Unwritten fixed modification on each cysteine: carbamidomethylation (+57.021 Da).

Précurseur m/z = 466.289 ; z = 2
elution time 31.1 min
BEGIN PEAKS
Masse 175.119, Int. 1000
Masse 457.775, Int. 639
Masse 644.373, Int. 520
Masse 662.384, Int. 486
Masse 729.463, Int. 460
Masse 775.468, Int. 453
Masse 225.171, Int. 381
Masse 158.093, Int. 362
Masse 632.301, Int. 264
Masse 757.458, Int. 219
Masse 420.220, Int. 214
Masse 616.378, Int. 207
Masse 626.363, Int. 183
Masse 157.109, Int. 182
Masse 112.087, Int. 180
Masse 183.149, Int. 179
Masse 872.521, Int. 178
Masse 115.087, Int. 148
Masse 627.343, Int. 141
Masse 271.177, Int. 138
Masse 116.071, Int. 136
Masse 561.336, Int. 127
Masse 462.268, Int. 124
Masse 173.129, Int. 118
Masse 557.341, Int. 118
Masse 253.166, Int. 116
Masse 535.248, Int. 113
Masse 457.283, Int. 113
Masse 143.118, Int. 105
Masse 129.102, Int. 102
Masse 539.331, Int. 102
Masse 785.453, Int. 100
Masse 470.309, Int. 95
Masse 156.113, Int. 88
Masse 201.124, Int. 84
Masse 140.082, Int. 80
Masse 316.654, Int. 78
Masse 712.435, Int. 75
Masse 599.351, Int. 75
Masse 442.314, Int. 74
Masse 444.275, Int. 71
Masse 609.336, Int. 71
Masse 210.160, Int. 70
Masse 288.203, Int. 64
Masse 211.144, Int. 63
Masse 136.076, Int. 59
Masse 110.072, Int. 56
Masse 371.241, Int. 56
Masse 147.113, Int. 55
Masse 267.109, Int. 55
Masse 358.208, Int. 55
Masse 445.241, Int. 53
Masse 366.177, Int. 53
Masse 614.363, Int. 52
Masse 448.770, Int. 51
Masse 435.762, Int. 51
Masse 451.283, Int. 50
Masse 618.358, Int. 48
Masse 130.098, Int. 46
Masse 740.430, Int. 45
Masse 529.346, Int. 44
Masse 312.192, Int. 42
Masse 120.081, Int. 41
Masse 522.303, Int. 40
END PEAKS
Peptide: RLSLSSLR [0.65]; RLSLSLSR [0.10]
Measured neutral mass: 930.563 Da
Assigned peaks (best match):
- 175.12: y1
- 288.20: y2
- 462.27: y4
- 662.38: y6
- 775.47: y7
- 470.31: b4
- 557.34: b5
- 644.37: b6
- 757.46: b7
- 157.11: y1-H2O
- 158.09: y1-NH3
- 271.18: y2-NH3
- 358.21: y3-NH3
- 445.24: y4-NH3
- 253.17: b2-NH3
- 539.33: b5-H2O
- 626.36: b6-H2O
- 627.34: b6-NH3
- 740.43: b7-NH3
- 442.31: a4
- 529.35: a5
- 616.38: a6
- 729.46: a7
- 457.28: p-H2O++
- 457.78: p-NH3++
- 173.13: internal LS-CO
- 201.12: internal LS
- 112.09: imm(R-NH3)

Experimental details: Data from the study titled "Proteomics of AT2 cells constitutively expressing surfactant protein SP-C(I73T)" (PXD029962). The analysed material came from Mus musculus. AT2 cells isolated, proteins extracted by MPLEx, reduced, alkylated, trypsin digested, C18 desalted; nanoLC (70 cm C18) on Q Exactive HF-X, data-dependent HCD, label-free. Experimental condition: strain: C57BL/6J; material: isolated lung alveolar type 2 cells; genotype: wild type (WT/CreERT). The sample was digested using trypsin. Method used for fragmentation: HCD.